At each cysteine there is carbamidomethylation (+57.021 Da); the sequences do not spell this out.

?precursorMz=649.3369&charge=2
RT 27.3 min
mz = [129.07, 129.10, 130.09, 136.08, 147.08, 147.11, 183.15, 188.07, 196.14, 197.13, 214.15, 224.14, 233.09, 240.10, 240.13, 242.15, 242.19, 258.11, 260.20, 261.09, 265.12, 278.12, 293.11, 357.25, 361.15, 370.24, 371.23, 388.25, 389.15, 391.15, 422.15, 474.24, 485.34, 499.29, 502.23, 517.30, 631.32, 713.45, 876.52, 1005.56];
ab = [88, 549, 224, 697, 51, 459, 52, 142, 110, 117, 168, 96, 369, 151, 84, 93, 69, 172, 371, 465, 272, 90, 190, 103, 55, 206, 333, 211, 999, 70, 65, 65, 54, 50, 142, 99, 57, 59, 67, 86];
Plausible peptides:
1. YEEYVEKPLK	almost certain
Theoretical neutral mass: 1296.6602 Da
Precursor mass error: -0.7 ppm
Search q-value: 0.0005
Protein: Bromodomain-containing protein 7 (BRD7, Q9NPI1)
Protein positions: 15-24
Cleavage: one end was not made by the enzyme
Residues the ladder does not order: Y1-E2, V5-E6
Assigned peaks:
ion	m/z
y1-H2O	129.10
y1-NH3	130.09
imm Y	136.08
y1	147.11
y2-H2O	242.19
y2	260.20
a2	265.12
b2	293.11
y3	357.25
b3	422.15
y4	485.34
y6	713.45
y7	876.52
y8	1005.56

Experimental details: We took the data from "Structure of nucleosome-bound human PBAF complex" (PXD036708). Species: Homo sapiens. Recorded for this sample: strain: Expi293F; material: purified recombinant PBAF complex bound to acetylated nucleosome; treatment: DSS cross-linking with ADP-BeF3. Protein digestion was performed with trypsin. Fragmentation: HCD; instrument: Q Exactive.